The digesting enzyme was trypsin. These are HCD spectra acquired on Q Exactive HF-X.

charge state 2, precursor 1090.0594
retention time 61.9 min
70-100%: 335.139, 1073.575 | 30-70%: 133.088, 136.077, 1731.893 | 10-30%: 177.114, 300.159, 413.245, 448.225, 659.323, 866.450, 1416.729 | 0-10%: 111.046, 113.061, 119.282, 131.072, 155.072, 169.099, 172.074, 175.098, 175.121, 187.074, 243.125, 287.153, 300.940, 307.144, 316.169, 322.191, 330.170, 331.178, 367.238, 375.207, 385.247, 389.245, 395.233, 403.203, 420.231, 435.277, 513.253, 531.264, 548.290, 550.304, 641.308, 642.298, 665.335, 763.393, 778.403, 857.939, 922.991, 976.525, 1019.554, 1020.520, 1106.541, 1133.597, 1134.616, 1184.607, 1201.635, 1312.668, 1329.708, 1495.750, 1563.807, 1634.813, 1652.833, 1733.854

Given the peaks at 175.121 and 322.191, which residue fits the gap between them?
For a gap of 147.070, the match is phenylalanine (F), with residue mass 147.068.

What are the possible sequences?
- NGYIPAFSQQPPTLDDIFR	99%

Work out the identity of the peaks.
immonium Y 136.08, int PA 169.10, b2 172.07, y1 175.12, a3 307.14, int PAF 316.17, y2 322.19, int TLD 330.17, b3 335.14, int PAFS 403.20, a4 420.23, y3 435.28, b4 448.23, int PAFSQ 531.26, y4 550.30, int PAFSQQ 659.32, y5 665.34, b7 763.39, y15-NH3(2+) 857.94, y15(2+) 866.45, y16(2+) 922.99, y8 976.53, y9 1073.58, b10 1106.54, y10-NH3 1184.61, y10 1201.64, y11-NH3 1312.67, y11 1329.71, y12 1416.73, y13 1563.81, y15 1731.89
Apparently also in the isolation window: EGLIIGTGDTSGDVIM[Oxidation]TLIEK [z=2] - b2 187.07, b3 300.16, y3 389.25, b4 413.25, y10 1134.62, y16 1652.83